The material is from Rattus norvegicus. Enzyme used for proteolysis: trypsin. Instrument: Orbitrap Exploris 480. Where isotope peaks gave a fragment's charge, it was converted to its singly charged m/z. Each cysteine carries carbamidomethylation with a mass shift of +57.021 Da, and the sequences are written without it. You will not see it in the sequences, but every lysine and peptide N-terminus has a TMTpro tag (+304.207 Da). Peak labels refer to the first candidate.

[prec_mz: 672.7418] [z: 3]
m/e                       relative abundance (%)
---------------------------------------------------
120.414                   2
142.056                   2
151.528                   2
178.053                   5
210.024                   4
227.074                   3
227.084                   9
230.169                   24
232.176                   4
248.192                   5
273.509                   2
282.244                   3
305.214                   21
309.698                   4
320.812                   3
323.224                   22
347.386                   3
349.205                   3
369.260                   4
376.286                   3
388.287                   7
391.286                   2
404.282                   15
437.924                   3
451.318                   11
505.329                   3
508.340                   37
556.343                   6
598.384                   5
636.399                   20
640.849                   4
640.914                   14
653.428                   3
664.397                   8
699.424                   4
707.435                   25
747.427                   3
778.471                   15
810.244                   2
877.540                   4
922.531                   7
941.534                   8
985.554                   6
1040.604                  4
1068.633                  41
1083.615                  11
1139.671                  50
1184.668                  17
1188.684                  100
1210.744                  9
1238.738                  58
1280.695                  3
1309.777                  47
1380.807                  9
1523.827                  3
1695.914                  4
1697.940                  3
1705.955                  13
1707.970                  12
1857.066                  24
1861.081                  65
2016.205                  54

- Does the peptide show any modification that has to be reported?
  No modification to report.

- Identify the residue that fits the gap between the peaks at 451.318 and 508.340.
  Taking the difference yields 57.022, in agreement with glycine (G), residue mass 57.021.

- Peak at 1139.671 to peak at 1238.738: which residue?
  The interval measures 99.067 and matches valine (V), residue mass 99.068.

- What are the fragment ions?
  451.318 → y1 +K
508.340 → y2 +G
636.399 → y3 +Q
707.435 → y4 +A
778.471 → y5 +A
877.540 → y6 +V
369.260 → b1(2+) +K
1068.633 → b4 +AME
1139.671 → b5 +A
1238.738 → b6 +V
1309.777 → b7 +A
1380.807 → b8 +A
1210.744 → a6
2016.205 → prec
305.214 → tag ion

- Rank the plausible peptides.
  KAMEAVAAQGK
Match probability: 0.99

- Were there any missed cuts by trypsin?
  The chain stayed uncut after K1, which makes 1.

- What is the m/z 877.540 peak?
  Ion: y6. m/z: 877.540. Corresponds to the last 6 residues (VAAQGK), charge 1+.

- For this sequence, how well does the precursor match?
  The calculated m/z comes out at 672.7412, for an error of +0.8 ppm.

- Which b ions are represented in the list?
  b1, b4, b5, b6, b7 and b8.